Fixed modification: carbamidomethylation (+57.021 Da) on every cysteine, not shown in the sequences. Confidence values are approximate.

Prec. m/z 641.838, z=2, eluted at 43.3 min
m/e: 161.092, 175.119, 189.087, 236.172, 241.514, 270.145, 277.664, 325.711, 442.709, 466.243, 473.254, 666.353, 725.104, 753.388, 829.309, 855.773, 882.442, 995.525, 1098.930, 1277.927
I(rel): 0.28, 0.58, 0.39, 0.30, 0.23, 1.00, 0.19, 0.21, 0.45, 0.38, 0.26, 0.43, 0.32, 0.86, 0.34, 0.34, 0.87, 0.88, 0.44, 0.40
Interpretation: TSVLESSIYQR (confidence 0.99)
Modified residues: none | Cleavages seen: 7 of 10 | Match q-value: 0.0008 | Protein: Methyl-accepting transducer domain-containing protein (HMPREF9195_01856, A0AA87NRM8) | Location: 217-227 | Neutral mass: 1281.661 Da | Order not fixed by the main ion series: T1-S2, S7-I8, Y9-Q10
Fragment assignments:
y1 +R: 175.12
y3 +YQ: 466.24
y5 +SI: 666.35
y6 +S: 753.39
y7 +E: 882.44
y8 +L: 995.53
b2 +TS: 189.09
b3-18: 270.15
a2: 161.09

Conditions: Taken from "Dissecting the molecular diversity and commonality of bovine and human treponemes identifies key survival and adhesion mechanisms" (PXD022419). Recorded for this sample: material: cell pellet. Digestion of the proteins employed trypsin. The spectra were recorded on Q Exactive.